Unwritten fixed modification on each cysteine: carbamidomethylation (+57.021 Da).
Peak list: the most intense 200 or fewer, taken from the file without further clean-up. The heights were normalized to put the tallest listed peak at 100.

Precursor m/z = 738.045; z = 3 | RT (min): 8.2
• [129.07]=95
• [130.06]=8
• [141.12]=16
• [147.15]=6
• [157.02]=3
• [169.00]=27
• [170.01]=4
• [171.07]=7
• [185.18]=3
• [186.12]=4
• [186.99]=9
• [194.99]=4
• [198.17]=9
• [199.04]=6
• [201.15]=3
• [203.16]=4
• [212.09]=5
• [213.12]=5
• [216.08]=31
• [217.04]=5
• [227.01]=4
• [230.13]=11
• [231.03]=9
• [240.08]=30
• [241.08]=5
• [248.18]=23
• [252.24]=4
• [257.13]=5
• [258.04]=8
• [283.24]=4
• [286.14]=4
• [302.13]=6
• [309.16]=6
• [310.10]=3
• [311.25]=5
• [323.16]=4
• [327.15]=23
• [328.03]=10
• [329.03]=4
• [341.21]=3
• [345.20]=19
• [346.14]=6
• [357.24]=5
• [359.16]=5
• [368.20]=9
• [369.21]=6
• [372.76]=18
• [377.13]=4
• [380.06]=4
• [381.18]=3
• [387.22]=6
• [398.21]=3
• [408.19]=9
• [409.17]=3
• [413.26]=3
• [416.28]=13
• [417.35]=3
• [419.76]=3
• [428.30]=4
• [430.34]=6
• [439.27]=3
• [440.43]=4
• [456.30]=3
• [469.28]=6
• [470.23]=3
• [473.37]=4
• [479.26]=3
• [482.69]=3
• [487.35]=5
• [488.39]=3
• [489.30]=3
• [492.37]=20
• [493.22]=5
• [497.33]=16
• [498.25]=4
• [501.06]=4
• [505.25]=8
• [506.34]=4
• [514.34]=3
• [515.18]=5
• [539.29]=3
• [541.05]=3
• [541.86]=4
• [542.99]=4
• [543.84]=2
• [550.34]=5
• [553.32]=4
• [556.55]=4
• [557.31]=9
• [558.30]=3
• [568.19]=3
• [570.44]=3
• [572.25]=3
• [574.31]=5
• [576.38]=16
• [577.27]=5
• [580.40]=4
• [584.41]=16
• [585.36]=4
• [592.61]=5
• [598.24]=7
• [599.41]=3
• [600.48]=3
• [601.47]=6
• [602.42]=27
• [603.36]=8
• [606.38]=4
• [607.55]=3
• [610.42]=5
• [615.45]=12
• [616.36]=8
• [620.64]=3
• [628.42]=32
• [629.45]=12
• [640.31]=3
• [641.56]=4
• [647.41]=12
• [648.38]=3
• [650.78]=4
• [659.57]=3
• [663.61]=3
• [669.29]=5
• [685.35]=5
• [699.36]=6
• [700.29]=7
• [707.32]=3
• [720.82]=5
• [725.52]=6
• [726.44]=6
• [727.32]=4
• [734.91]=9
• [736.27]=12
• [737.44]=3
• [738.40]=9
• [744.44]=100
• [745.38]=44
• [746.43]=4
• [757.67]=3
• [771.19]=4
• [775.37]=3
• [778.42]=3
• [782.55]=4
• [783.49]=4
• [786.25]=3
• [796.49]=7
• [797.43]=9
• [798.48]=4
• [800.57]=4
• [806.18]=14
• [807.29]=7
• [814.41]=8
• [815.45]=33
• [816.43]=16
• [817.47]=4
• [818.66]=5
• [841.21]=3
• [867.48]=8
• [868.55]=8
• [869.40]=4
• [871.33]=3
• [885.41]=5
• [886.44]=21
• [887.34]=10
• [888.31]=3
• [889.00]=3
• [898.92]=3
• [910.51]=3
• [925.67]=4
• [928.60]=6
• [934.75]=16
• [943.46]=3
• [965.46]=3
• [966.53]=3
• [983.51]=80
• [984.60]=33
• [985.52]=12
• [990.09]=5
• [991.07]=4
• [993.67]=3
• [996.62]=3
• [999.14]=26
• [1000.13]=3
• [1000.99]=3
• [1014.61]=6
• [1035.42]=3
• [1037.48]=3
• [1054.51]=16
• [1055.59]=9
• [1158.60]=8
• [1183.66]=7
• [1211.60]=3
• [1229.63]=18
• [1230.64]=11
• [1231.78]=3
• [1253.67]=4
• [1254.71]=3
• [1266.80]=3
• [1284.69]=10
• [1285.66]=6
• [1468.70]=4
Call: SKEAGEPTKTEAPAAPAAQETK, 0.99
Modifications: none | Matched intensity: 50% | Bond coverage: 17 of 21 | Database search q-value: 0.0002 | Protein's organism: Sus scrofa | Order taken from the database: S1-K2, G5-E6, P7-K9
What each peak is:
* 129.07 = y1-H2O+
* 147.15 = y1+
* 198.17 = b2-H2O+
* 216.08 = b2+
* 230.13 = y2-H2O+
* 248.18 = y2+
* 327.15 = b3-H2O+
* 345.20 = b3+
* 372.76 = y7++
* 377.13 = y3+
* 408.19 = y8++
* 416.28 = b4+
* 417.35 = b4+ isotope
* 492.37 = y10++
* 505.25 = y4+
* 576.38 = y5+
* 577.27 = y5+ isotope
* 602.42 = b6+
* 603.36 = b6+ isotope
* 615.45 = b12++
* 647.41 = y6+
* 648.38 = y6+ isotope
* 734.91 = b15++
* 744.44 = y7+
* 745.38 = y7+ isotope
* 806.18 = y16++
* 815.45 = y8+
* 816.43 = y8+ isotope
* 886.44 = y9+
* 887.34 = y9+ isotope
* 934.75 = y19++
* 983.51 = y10+
* 984.60 = y10+ isotope
* 999.14 = y20++
* 1158.60 = b11+
* 1183.66 = y12+
* 1229.63 = b12+
* 1230.64 = b12+ isotope
* 1284.69 = y13+
* 1285.66 = y13+ isotope
* 1468.70 = b15+

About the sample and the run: Sample from Sus scrofa domesticus. Recorded for this sample: strain: Yorkshire; material: seminal plasma extracellular vesicles; extract: ultracentrifugation-isolated vesicles, urea lysis, FASP trypsin digest. Cleaved with trypsin. The fragmentation method was HCD, and the measurements were made on Orbitrap Fusion. Fragment masses are of low resolution, good to about 0.5 m/z.